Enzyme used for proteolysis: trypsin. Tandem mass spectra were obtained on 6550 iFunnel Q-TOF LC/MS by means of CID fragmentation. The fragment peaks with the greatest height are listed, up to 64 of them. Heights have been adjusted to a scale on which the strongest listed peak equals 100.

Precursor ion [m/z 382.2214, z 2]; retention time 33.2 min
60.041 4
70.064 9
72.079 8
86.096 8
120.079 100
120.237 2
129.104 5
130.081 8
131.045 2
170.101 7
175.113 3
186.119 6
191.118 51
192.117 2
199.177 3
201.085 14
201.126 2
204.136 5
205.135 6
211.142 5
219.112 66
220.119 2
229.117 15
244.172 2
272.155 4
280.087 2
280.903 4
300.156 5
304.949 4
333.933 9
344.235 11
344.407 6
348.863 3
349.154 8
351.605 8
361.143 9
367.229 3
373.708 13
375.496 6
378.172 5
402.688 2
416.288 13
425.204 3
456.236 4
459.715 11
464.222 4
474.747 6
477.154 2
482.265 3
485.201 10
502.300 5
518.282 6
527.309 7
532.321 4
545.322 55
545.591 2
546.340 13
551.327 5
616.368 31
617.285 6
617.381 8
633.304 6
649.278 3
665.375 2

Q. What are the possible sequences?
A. FAEVLGK [85%]

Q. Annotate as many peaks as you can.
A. y2+ +GK at 204.14; y4+ +VL at 416.29; y5+ +E at 545.32; y6+ +A at 616.37; b2+ +FA at 219.11; y1-H2O+ at 129.10; y5-H2O+ at 527.31; a2+ at 191.12; parent-NH3++ at 373.71; internal AE at 201.09; internal EV at 229.12; internal AEV at 300.16; immonium V at 72.08; immonium L/I at 86.10; immonium F at 120.08

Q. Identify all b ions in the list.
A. b2.

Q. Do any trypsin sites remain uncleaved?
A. No missed cleavages.